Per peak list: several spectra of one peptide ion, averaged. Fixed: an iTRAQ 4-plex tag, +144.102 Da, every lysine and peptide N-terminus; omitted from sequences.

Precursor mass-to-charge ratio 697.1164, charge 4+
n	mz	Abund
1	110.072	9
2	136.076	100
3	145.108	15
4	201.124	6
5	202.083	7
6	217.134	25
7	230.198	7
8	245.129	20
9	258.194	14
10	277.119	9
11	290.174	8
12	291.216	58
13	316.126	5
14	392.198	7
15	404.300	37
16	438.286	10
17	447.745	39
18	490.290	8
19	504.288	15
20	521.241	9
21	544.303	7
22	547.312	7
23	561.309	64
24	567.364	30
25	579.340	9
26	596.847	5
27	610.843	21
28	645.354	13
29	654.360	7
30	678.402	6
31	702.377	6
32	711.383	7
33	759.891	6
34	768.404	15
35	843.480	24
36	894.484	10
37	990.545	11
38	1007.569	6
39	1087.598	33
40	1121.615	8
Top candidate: IPSHLSDINVSNNYPFFEYLK 0.99
PTMs: only the fixed ones; Calculated mass: 2784.4367 Da; Matched intensity: 96%; Cleavages seen: 15 of 20
Fragment ions: imm(H) 110.072 | imm(Y) 136.076 | intact tag 145.108 | int(LS) 201.124 | int(SN) 202.083 | int(PF-CO) 217.134 | a1 230.198 | int(PF) 245.129 | b1 258.194 | int(FE) 277.119 | b4^2 290.174 | y1 291.216 | int(SNN) 316.126 | int(PFF) 392.198 | y2 404.300 | b7^2 447.745 | b8^2 504.288 | int(PFFE) 521.241 | y7^2 544.303 | b9^2 561.309 | y3 567.364 | b4 579.340 | b10^2 610.843 | b11-H2O^2 645.354 | b11^2 654.360 | y4-H2O 678.402 | b12-H2O^2 702.377 | b12^2 711.383 | b13-NH3^2 759.891 | b13^2 768.404 | y5 843.480 | b7 894.484 | y6 990.545 | b8 1007.569 | y7 1087.598 | b9 1121.615

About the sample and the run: Sample species: Plasmodium falciparum. MS/MS fragmentation: HCD.